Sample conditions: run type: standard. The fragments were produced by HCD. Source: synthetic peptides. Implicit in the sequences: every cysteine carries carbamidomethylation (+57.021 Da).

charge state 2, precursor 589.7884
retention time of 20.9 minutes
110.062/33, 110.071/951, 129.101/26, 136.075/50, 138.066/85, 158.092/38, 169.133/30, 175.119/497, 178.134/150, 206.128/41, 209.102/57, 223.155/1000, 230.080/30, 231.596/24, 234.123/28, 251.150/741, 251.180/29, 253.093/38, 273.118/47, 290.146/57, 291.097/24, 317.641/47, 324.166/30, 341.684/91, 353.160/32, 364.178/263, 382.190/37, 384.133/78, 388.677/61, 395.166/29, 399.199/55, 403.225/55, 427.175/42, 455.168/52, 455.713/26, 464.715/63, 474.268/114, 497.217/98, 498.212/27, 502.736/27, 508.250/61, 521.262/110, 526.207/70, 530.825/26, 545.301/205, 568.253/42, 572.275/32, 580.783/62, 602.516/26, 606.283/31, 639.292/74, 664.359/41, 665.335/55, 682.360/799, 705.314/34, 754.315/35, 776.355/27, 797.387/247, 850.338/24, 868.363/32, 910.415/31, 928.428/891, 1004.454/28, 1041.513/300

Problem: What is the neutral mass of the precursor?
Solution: Take the m/z, subtract 1.00728, multiply what remains by 2, and you get 1177.562 Da.

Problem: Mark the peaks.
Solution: 175.119 = y1 +R, 290.146 = y2 +D, 403.225 = y3 +I, 474.268 = y4 +A, 545.301 = y5 +A, 682.360 = y6 +H, 341.684 = y6(2+), 797.387 = y7 +D, 399.199 = y7(2+), 928.428 = y8 +M, 464.715 = y8(2+), 1041.513 = y9 +L, 521.262 = y9(2+), 251.150 = b2 +HL, 382.190 = b3 +M, 497.217 = b4 +D, 317.641 = b5(2+) +H, 705.314 = b6 +A, 353.160 = b6(2+), 776.355 = b7 +A, 388.677 = b7(2+), 1004.454 = b9 +ID, 502.736 = b9(2+), 158.092 = y1-NH3, 273.118 = y2-NH3, 664.359 = y6-H2O, 665.335 = y6-NH3, 910.415 = y8-H2O, 455.713 = y8-H2O(2+), 364.178 = b3-H2O, 223.155 = a2, 580.783 = prec-H2O(2+), 209.102 = HA internal, 253.093 = DH internal, 384.133 = MDH internal, 395.166 = DHAA internal, 455.168 = MDHA internal, 110.071 = imm(H)

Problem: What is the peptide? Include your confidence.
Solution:
1) HLMDHAAIDR (prob. 0.99)

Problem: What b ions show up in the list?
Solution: b2, b3, b4, b5, b6, b7 and b9.

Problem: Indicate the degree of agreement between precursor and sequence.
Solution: Error -3.4 ppm vs. calculated m/z 589.7904.